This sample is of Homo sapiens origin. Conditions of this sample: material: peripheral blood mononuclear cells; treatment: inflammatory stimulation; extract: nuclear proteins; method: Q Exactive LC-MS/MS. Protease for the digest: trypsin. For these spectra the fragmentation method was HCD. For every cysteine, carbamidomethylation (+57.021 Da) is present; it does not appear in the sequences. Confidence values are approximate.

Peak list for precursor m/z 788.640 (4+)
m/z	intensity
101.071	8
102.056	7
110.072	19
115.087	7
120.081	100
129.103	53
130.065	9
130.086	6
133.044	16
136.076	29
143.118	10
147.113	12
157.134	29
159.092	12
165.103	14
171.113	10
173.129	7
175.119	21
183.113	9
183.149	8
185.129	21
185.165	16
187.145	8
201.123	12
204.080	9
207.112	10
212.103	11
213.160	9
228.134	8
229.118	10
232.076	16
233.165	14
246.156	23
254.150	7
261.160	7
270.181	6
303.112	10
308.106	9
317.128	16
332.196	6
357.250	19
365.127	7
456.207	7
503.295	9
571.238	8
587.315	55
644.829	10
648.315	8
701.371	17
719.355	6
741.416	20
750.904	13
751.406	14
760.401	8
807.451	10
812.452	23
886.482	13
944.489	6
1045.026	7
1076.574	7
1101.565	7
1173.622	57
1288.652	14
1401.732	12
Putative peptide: ALFCGVACALDSDGTLVLDPTSKQEKEAR 99%
Modified residues: only the fixed ones
Bond coverage: 17 of 28
Protein match: Exosome complex component RRP46 (EXOSC5, Q9NQT4)
Residues: 150-178
Species: Homo sapiens
Peak assignments:
  175.12 y1 +R
  246.16 y2 +A
  503.30 y4 +KE
  760.40 y6 +QE
  1076.57 y9 +TSK
  1173.62 y10 +P
  587.32 y10^2
  1288.65 y11 +D
  644.83 y11^2
  1401.73 y12 +L
  701.37 y12^2
  750.90 y13^2 +V
  807.45 y14^2 +L
  886.48 y16^2 +GT
  1045.03 y19^2 +DSD
  1101.57 y20^2 +L
  185.13 b2 +AL
  332.20 b3 +F
  648.32 b6 +CGV
  719.36 b7 +A
  157.13 a2
  143.12 internal VA-CO
  171.11 internal VA
  185.17 internal LV-CO
  201.12 internal LD-CO
  204.08 internal AC-CO
  213.16 internal LV
  228.13 internal GVA
  229.12 internal LD
  232.08 internal AC
  233.17 internal LF-CO
  261.16 internal LF
  303.11 internal ACA
  308.11 internal FC
  317.13 internal CGV
  365.13 internal FCG
  101.07 Q immonium
  102.06 E immonium
  120.08 F immonium
  133.04 C(cam) immonium
  751.41 y13^2 isotope